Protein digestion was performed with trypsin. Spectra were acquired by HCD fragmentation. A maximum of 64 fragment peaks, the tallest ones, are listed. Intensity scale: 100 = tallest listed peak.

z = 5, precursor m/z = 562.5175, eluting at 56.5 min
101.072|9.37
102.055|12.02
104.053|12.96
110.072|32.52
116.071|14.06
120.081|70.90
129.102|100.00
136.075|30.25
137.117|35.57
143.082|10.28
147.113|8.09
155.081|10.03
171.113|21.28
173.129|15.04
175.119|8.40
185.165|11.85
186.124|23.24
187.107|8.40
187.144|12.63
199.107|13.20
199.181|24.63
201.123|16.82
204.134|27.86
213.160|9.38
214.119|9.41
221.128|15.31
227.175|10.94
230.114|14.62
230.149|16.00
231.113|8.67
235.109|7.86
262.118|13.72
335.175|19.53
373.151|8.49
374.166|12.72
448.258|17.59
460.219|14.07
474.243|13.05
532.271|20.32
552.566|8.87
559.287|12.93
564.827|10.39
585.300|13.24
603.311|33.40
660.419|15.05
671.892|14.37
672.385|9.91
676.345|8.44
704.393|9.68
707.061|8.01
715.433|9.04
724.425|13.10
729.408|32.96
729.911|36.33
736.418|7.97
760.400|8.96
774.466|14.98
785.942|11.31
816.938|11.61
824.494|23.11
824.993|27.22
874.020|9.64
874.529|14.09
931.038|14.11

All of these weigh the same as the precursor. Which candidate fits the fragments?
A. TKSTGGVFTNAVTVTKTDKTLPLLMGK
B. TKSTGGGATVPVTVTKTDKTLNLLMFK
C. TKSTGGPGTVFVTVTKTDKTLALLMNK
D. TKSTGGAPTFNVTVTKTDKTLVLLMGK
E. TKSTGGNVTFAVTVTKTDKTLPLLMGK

The answer is TKSTGGAPTFNVTVTKTDKTLVLLMGK, option D.

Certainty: near certain
Peaks accounted for: Imm-M 104.053; Imm-F 120.081; y_1-H2O 129.102; y_1 147.113; y_2-H2O 186.124; y_2-NH3 187.107; y_2 204.134; b_2 230.149; y_3 335.175; y_4 448.258; int PTFN 460.219; b_6 532.271; int PTFNV 559.287; b_7-H2O 585.300; b_7 603.311; y_6 660.419; y_13-H2O^2 715.433; y_13^2 724.425; y_15^2 824.494; y_15^2+i 824.993; y_16^2 874.020; y_8 874.529; y_17^2 931.038